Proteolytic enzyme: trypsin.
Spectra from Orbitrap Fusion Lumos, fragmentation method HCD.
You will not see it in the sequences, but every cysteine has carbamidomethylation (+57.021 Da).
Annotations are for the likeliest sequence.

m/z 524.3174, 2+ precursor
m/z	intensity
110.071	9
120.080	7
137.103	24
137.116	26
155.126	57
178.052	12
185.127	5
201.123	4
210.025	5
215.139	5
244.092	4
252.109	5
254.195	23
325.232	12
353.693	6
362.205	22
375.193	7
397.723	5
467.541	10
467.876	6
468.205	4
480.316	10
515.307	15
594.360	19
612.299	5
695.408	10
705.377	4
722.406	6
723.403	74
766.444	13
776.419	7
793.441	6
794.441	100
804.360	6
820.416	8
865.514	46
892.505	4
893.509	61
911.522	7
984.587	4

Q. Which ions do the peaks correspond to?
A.
y1+: 155.126
y2+: 254.195
y3+: 325.232
b4+: 480.316
b5+: 594.360
b6+: 723.403
b6++: 362.205
b7+: 794.441
b7++: 397.723
b8+: 893.509
y1-H2O+: 137.116
b6-NH3++: 353.693
a6+: 695.408
a7+: 766.444
a8+: 865.514
prec-H2O++: 515.307
internal TV: 201.123
internal LT: 215.139
internal NE: 244.092

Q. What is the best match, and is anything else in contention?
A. R(+10.01)LTVNEAVK(+8.01) (99%)